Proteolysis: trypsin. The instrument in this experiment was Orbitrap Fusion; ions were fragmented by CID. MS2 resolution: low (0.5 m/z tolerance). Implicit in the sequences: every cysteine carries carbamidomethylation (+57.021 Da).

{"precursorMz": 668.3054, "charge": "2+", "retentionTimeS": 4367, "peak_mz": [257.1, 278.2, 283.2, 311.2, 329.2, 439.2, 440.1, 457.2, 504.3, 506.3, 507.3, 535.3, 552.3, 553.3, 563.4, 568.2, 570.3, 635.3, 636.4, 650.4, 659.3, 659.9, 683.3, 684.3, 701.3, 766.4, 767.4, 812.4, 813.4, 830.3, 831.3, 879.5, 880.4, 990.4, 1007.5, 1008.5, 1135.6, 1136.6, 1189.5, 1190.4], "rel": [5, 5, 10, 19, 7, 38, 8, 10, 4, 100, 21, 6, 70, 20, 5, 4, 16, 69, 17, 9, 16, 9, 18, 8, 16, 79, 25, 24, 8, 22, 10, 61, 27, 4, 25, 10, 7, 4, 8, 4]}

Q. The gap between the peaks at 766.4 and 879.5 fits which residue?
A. The observed gap, 113.1, agrees with the residue mass of leucine or isoleucine (L/I), 113.1.

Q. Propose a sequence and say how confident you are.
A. EAGAQLMEPMMK - very high, 99%

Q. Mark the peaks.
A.
y2 278.2
b4-H2O 311.2
b4 329.2
b5-H2O 439.2
b5 457.2
y8++ 504.3
y4 506.3
y4 isotope 507.3
b6-H2O 552.3
b6-H2O isotope 553.3
y10++ 568.2
b6 570.3
y5 635.3
y5 isotope 636.4
precursor-H2O++ 659.3
b7-H2O 683.3
b7 701.3
y6 766.4
y6 isotope 767.4
b8-H2O 812.4
b8 830.3
b8 isotope 831.3
y7 879.5
y7 isotope 880.4
y8-NH3 990.4
y8 1007.5
y8 isotope 1008.5
y10 1135.6
y10 isotope 1136.6
b11 1189.5
b11 isotope 1190.4

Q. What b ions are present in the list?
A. b4, b5, b6, b7, b8 and b11.

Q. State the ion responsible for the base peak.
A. The signal at m/z 506.3 is annotated y4: the last 4 residues (PMMK), charge 1+.